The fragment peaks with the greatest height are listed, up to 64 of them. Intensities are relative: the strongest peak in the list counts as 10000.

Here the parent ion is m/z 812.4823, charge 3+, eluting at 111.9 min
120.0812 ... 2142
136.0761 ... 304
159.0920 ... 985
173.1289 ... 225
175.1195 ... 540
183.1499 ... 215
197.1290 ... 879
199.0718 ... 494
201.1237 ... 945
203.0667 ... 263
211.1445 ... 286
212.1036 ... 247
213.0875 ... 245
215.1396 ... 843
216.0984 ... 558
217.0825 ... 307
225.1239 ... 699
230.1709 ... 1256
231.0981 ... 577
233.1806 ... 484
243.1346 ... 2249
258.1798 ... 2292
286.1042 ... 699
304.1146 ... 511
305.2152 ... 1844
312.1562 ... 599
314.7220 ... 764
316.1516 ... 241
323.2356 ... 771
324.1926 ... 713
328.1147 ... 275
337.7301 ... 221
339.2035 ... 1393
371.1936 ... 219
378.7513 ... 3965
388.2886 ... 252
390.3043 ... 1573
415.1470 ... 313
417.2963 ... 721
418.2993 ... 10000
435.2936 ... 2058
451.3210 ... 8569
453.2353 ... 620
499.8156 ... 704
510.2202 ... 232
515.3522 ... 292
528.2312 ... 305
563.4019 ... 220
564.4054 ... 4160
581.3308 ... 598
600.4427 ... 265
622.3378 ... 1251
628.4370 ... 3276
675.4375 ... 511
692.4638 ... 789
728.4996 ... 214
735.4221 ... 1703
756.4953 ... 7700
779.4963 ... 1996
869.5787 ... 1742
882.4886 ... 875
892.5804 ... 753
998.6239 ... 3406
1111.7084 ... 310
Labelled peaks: 451.3210 is y1; 564.4054 is y2; 692.4638 is y3; 779.4963 is y4; 892.5804 is y5; 418.2993 is b1; 515.3522 is b2; 628.4370 is b3; 756.4953 is b4; 869.5787 is b5; 998.6239 is b6; 1111.7084 is b7; 675.4375 is y3-NH3; 390.3043 is a1; 600.4427 is a3; 728.4996 is a4; 173.1289 is internal IS-CO; 183.1499 is internal PL-CO; 199.0718 is internal DT-H2O; 201.1237 is internal IS; 203.0667 is internal SD; 211.1445 is internal PL; 213.0875 is internal TE-H2O; 215.1396 is internal IE-CO; 216.0984 is internal SQ; 217.0825 is internal DT; 225.1239 is internal IE-H2O; 231.0981 is internal TE; 243.1346 is internal IE; 286.1042 is internal SDT-H2O; 304.1146 is internal SDT; 316.1516 is internal ISD; 339.2035 is internal PLQ; 371.1936 is internal QIE; 581.3308 is internal PLQIE; 305.2152 is whole tag
Plausible peptides: {"(+304.21)-LPLQIEISDTELSQIK(+304.21)": 0.99}
Mods: a TMTpro tag on the N-terminus and a TMTpro tag on K16
Monoisotopic mass: 2434.4180 Da
Error: +2.9 ppm
Explained intensity: 70%
Bond coverage: 12 of 15
From protein: Transmembrane protein 132B (Tmem132b, A0A0G2K3D9)
Protein positions: 520-535
Organism: Rattus norvegicus
Neutral mass: 2434.425 Da

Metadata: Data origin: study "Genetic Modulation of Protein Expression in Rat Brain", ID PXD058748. Origin (species): Rattus norvegicus. Experimental condition: material: whole brain. Protease for the digest: trypsin. Spectra were recorded on Orbitrap Fusion using HCD fragmentation.